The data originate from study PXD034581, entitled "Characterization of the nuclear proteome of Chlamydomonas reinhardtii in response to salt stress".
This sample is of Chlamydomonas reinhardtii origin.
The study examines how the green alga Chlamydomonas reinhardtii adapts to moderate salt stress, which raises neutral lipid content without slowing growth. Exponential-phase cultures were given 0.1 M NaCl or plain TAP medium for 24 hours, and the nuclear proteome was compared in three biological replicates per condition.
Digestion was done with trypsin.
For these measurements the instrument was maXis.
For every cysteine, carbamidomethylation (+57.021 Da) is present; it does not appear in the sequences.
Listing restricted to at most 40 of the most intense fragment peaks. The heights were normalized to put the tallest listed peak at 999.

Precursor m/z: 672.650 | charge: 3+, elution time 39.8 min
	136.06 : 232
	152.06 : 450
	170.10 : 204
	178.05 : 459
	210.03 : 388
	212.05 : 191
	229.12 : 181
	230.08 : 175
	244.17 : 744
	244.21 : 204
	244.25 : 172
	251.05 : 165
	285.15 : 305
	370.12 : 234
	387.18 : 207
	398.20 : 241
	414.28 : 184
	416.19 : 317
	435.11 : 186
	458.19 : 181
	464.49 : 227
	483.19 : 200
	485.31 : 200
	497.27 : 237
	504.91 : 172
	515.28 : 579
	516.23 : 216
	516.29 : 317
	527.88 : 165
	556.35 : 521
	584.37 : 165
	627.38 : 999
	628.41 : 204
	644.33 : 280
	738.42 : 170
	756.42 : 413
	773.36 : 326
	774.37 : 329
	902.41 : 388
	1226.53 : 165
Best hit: KSEAVEEEENDEAAAAVPK
P(correct): 99%
Modified residues: none
Elemental formula: C83H134N22O36
Calculated monoisotopic mass: 2014.9331 Da
Matched intensity: 57%
Cleavages seen: 11 of 18
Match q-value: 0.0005
From protein: HMG box domain-containing protein (CHLRE_11g482700v5, A0A2K3D8V1)
Protein positions: 329-347
Neutral mass: 2014.928 Da
Order taken from the database: K1-V5, N10-D11, A16-V17, P18-K19
Assigned peaks:
229.12 internal VE
230.08 internal ND
244.17 y2
285.15 internal AAAA
387.18 b7^2
398.20 b4-H2O
414.28 y4
485.31 y5
497.27 b5-H2O
515.28 b5
516.23 b9^2
556.35 y6
627.38 y7
644.33 b6
738.42 y8-H2O
756.42 y8
773.36 b7
774.37 b7 isotope
902.41 b8